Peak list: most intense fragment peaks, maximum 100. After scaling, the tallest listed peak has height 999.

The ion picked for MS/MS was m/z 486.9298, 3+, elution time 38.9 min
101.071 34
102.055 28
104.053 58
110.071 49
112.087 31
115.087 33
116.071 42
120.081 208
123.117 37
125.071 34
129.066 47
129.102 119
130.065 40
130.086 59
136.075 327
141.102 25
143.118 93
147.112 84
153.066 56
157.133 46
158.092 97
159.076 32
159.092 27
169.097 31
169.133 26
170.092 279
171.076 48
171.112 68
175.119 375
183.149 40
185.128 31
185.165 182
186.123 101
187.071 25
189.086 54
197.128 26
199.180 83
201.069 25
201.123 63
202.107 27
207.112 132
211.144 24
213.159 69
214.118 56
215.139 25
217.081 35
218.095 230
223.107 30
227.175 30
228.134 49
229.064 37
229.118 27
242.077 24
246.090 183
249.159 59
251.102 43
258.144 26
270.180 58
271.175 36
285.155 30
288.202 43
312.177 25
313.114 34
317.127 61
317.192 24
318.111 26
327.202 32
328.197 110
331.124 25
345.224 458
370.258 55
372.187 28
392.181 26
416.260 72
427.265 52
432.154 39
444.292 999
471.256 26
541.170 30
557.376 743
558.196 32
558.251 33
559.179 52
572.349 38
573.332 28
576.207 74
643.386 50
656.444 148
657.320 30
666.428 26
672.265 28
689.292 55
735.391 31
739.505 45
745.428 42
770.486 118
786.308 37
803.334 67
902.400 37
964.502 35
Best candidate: NMADSGLNVIVGLR 99%
Elemental formula: C61H107N19O20S
Calculated monoisotopic mass: 1457.7660 Da
Explained intensity: 62%
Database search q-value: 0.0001
Protein: Ketol-acid reductoisomerase (NADP(+)) (ilvC, O27491)
Organism: Methanothermobacter thermautotrophicus
Observed mass: 1457.768 Da
Order not shown by the fragments: N1-M2, S5-G6
Annotation: immonium M = 104.053, immonium R-NH3 = 112.087, int GL-CO = 143.118, y1-NH3 = 158.092, int AD-CO = 159.076, int GL = 171.112, y1 = 175.119, int VI-CO = 185.165, int NV-CO = 186.123, int AD = 187.071, int VI = 213.159, int NV = 214.118, a2 = 218.095, int LN = 228.134, b2-NH3 = 229.064, b2 = 246.090, int SGL = 258.144, int IVG = 270.180, y2-NH3 = 271.175, int GLN = 285.155, y2 = 288.202, b3 = 317.127, int MAD = 318.111, int LNV = 327.202, y3-NH3 = 328.197, int ADSG = 331.124, y3 = 345.224, int SGLN = 372.187, y4-NH3 = 427.265, b4 = 432.154, y4 = 444.292, y5 = 557.376, b6-H2O = 558.196, b6-NH3 = 559.179, b6 = 576.207, y6 = 656.444, b7-NH3 = 672.265, b7 = 689.292, y7 = 770.486, b8-NH3 = 786.308, b8 = 803.334, b9 = 902.400

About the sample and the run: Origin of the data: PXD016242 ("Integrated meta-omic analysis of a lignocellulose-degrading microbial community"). For digestion, trypsin was used. These are HCD spectra acquired on Q Exactive.